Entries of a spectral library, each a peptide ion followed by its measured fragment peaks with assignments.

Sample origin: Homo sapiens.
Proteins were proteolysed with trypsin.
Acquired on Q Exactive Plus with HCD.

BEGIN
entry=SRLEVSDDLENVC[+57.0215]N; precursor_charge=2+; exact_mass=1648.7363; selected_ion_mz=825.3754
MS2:
120.0812/13.7%
129.1027/58.1%
130.0866/10.6%
131.1182/5.0%
132.0770/7.1%
133.0434/30.6% "imm(C(cam))"
133.0607/11.5% "y1"
136.0760/19.1%
147.1131/20.6%
159.0765/5.5%
169.0977/5.9%
173.1292/5.4%
175.1194/17.6%
185.0563/5.3%
186.1240/8.5%
197.1284/5.8%
198.0883/5.0%
199.1074/4.8%
201.1236/7.8%
214.1192/4.9%
216.0983/15.6%
226.0833/13.1%
226.1188/15.5%
227.1036/5.1%
229.1181/4.7%
230.0597/4.7%
231.0437/14.6%
233.1649/10.7%
242.1502/15.6%
243.1094/22.7%
243.1348/5.1%
244.0932/9.3%
244.1663/5.3%
254.1502/17.7%
258.0557/6.4%
258.1441/6.8%
259.0387/14.9%
260.1068/14.4%
261.1601/20.0%
272.1594/6.5%
275.0807/24.8% "y2-18"
276.0651/25.0% "y2-17"
283.1405/4.8%
284.1243/13.5%
286.1392/7.7%
293.0918/100.0% "y2"
294.1811/12.8%
318.0939/6.2% "int(SDD)"
323.1712/5.0%
325.1513/5.9%
327.1323/6.5%
329.1844/7.0%
337.1516/7.3%
339.2044/10.5%
342.1770/10.4%
344.1552/4.8%
355.1995/10.9%
374.1507/5.3% "y3-18"
383.1942/9.2%
392.1583/4.9% "y3"
395.2313/7.4%
401.2195/6.8%
419.2290/6.6%
434.2474/5.4%
438.2361/6.2%
452.2474/18.6%
486.2697/16.0% "b4"
491.2307/5.3%
508.2576/5.2% "b9^2"
514.3062/6.3%
548.2889/5.5%
565.3338/19.4%
572.7779/5.6% "b10^2"
585.3366/16.1% "b5"
598.3933/25.0%
604.3226/9.0%
663.3505/7.0%
672.3751/5.1% "b6"
679.3349/11.1% "b12^2"
682.3651/8.4%
712.4090/6.5%
760.4008/47.2%
787.3961/19.2% "b7"
807.4852/11.1%
873.4625/12.8%
873.9526/6.1%
902.4232/47.7% "b8"
964.5060/4.9%
986.5077/9.6%
992.5123/9.0%
1015.5088/21.6% "b9"
1052.4980/10.7%
1116.5557/8.9% "a10"
1144.5500/35.4% "b10"
1230.5934/6.5% "a11"
1241.5698/7.3% "b11-17"
1258.5935/55.9% "b11"
1329.6666/47.3% "a12"
1357.6624/21.8% "b12"
1363.7156/12.5%
END
Probability: 99%